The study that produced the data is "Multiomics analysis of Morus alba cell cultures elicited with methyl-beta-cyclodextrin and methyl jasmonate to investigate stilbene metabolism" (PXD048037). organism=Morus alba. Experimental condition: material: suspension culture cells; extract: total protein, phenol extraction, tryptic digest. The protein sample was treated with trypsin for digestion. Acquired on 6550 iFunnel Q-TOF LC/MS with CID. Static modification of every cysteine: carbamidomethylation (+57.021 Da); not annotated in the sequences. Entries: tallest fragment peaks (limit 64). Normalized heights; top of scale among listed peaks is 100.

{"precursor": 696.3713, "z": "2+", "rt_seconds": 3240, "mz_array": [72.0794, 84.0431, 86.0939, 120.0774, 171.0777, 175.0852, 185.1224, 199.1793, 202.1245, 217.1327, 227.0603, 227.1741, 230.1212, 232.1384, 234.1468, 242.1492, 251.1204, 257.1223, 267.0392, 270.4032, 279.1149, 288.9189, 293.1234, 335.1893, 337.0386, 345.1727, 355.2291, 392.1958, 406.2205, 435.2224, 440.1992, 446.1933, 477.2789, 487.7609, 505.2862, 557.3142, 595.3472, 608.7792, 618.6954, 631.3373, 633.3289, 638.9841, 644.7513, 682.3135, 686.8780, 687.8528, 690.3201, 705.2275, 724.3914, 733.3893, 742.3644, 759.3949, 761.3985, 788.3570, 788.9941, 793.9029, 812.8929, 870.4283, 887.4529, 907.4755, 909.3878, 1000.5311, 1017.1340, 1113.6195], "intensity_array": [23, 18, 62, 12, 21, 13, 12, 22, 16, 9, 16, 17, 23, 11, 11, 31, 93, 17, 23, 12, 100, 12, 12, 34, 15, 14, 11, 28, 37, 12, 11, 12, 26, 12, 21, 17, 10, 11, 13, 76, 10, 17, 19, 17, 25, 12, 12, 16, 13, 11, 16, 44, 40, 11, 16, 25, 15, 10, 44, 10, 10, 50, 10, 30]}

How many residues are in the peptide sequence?
Residues: 13.

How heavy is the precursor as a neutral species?
By the relation M = (m/z − 1.00728) × 2, M is 1390.728 Da.

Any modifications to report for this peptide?
None.

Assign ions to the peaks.
84.0431 → imm(Q-NH3)
86.0939 → imm(L/I)
120.0774 → imm(F)
199.1793 → int. LL-CO
227.1741 → int. LL
234.1468 → y_2
242.1492 → int. LQ
251.1204 → a_2
257.1223 → int. QQ
279.1149 → b_2
335.1893 → y_3
355.2291 → int. LLQ
392.1958 → b_3
435.2224 → y_9-H2O++
505.2862 → b_4
557.3142 → y_11++
631.3373 → y_7
687.8528 → prec-NH3++
742.3644 → y_8-NH3
759.3949 → y_8
761.3985 → b_6
870.4283 → y_9-NH3
887.4529 → y_9
1000.5311 → y_10
1113.6195 → y_11

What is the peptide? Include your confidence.
FMLLQQPGAATSK
Confidence: very strong

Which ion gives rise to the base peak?
m/z 279.1149 is b_2: the first 2 residues (FM), charge 1+.